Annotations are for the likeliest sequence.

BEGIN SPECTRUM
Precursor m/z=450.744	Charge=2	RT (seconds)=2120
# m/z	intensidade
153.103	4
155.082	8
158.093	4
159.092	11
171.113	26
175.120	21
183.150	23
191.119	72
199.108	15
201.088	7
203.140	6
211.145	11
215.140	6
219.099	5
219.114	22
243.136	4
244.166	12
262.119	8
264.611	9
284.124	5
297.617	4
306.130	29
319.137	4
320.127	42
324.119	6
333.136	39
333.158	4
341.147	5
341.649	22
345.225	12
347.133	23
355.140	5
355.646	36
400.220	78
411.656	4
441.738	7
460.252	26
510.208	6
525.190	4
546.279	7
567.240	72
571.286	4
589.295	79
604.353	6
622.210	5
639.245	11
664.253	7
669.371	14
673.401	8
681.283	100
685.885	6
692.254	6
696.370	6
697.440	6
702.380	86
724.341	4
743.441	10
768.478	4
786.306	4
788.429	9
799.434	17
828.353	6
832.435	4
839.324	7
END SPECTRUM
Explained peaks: 158.093 = y1-NH3+ | 171.113 = a2+ | 175.120 = y1+ | 199.108 = b2+ | 345.225 = y3+ | 400.220 = y7++ | 441.738 = prec-H2O++ | 460.252 = y4+ | 571.286 = y5-H2O+ | 589.295 = y5+ | 702.380 = y6+ | 799.434 = y7+
ID: TPLEDAVR
ID confidence: 99%
Mods: none; Chemical formula: C38H65N11O14; Share of listed intensity explained: 33%

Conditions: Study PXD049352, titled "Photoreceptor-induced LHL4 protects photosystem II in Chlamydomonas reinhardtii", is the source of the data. The analysed material came from Chlamydomonas reinhardtii. Mildly lysed cells crosslinked with DMTMM, thylakoids purified and separated by BN-PAGE; LHL4 bands excised, re-crosslinked, in-gel digested; 180 min LC gradient, Orbitrap Exploris 480, stepped HCD, charge 3-8. Peptides were generated by digestion with trypsin. The mass spectrometer was Orbitrap Exploris 480.